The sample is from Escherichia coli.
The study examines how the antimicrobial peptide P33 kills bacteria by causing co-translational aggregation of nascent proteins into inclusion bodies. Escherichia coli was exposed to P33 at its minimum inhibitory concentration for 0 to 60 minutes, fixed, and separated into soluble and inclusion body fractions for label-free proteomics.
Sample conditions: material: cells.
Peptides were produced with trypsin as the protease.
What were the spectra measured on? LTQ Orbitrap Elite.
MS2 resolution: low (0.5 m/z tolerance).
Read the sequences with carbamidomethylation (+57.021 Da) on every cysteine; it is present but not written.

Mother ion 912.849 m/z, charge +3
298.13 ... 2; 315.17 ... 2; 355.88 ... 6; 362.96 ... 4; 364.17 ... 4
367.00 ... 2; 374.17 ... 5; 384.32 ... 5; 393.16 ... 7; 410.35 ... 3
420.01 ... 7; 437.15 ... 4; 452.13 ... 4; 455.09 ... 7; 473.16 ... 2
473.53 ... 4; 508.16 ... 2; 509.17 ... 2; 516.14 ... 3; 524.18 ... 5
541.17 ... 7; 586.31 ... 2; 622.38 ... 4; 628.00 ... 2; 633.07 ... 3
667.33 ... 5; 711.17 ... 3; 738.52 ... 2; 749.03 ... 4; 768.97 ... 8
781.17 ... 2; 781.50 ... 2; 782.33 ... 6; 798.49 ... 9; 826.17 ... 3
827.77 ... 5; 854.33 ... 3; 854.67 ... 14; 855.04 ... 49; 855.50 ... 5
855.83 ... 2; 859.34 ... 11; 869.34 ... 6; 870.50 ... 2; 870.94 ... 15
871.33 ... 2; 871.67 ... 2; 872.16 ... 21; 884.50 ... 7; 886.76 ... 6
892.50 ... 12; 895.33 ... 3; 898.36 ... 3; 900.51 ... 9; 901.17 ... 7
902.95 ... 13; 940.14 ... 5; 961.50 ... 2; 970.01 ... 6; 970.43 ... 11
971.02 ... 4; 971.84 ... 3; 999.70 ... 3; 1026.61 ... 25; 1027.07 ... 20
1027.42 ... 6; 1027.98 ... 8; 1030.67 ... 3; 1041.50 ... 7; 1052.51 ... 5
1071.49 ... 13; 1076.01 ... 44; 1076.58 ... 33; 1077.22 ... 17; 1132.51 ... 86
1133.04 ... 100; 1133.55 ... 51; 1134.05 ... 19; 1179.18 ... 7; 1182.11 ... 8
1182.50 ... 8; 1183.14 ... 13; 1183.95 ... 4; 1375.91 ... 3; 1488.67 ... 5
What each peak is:
m/z 1133.04: y_21²⁺
m/z 1076.01: y_20²⁺
m/z 1026.61: y_19²⁺
m/z 859.34: y_7
m/z 970.43: y_18²⁺
m/z 798.49: b_8
m/z 1182.50: y_22²⁺
m/z 374.17: b_4
m/z 667.33: b_7-H2O
m/z 473.16: b_5
m/z 781.50: b_8-NH3
m/z 586.31: b_6
Plausible peptides: {"GTNTVIVLPIGIGQLGKDTPINWTTK": "90%"}
Mods: none
Chemical formula: C124H206N32O37
Calculated monoisotopic mass: 2735.5222 Da
Protein's organism: Escherichia coli
Order not fixed by the main ion series: G1-T4, P9-T19, P20-K26